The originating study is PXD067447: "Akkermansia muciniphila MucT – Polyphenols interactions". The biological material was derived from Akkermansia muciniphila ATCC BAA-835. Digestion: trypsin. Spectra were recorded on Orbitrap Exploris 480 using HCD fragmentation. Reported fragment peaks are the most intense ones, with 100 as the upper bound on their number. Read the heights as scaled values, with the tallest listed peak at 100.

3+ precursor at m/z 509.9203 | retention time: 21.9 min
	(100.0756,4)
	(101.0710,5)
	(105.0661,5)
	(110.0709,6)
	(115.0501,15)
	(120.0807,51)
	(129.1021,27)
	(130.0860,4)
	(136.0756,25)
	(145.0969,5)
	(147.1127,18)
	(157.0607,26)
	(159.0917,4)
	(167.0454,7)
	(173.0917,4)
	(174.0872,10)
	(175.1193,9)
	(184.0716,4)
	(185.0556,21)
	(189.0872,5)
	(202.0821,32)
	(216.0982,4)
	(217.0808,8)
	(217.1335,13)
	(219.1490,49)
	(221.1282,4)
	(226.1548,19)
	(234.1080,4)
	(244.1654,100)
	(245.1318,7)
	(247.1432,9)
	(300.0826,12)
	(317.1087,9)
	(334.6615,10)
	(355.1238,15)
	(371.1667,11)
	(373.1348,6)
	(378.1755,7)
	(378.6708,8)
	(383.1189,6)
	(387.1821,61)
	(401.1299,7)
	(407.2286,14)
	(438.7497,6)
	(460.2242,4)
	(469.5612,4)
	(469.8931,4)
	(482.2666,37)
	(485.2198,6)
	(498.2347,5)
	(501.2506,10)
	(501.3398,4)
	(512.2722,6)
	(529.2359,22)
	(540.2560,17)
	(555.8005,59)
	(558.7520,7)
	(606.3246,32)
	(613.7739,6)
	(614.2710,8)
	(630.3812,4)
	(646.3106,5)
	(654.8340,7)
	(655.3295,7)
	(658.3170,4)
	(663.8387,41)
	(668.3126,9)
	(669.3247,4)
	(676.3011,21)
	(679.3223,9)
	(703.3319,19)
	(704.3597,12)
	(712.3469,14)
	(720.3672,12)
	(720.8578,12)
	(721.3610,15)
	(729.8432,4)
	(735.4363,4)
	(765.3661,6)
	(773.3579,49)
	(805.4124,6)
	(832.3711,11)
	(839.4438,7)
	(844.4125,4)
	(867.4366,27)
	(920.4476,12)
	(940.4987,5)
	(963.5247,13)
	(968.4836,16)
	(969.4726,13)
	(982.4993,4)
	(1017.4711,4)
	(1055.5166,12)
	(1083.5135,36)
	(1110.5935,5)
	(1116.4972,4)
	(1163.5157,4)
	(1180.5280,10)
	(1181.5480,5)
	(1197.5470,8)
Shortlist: {"SNDTFSERLAYPK": "almost certain, 99%"}
PTMs: none
Calculated monoisotopic mass: 1526.7365 Da
Mass error: +1.7 ppm
Bond coverage: 9 of 12
Species: Akkermansia muciniphila
Matched peaks:
- 120.0807: imm. F
- 129.1021: y1-H2O
- 130.0860: y1-NH3
- 136.0756: imm. Y
- 147.1127: y1
- 174.0872: a2
- 184.0716: b2-H2O
- 185.0556: b2-NH3
- 202.0821: b2
- 226.1548: y2-H2O
- 244.1654: y2
- 300.0826: b3-NH3
- 317.1087: b3
- 401.1299: b4-NH3
- 407.2286: y3
- 438.7497: y7 2+
- 482.2666: y8 2+
- 555.8005: y9 2+
- 606.3246: y10 2+
- 654.8340: y11-H2O 2+
- 655.3295: y11-NH3 2+
- 663.8387: y11 2+
- 712.3469: y12-NH3 2+
- 720.8578: y12 2+
- 721.3610: y12 2+ iso1
- 963.5247: y8
- 1110.5935: y9
Probably co-isolated: FVPFSAHQS, 2+, precursor 510.25. Ions: y2 234.1080, b2 247.1432, y3 371.1667, y5 529.2359, y6 676.3011, y7 773.3579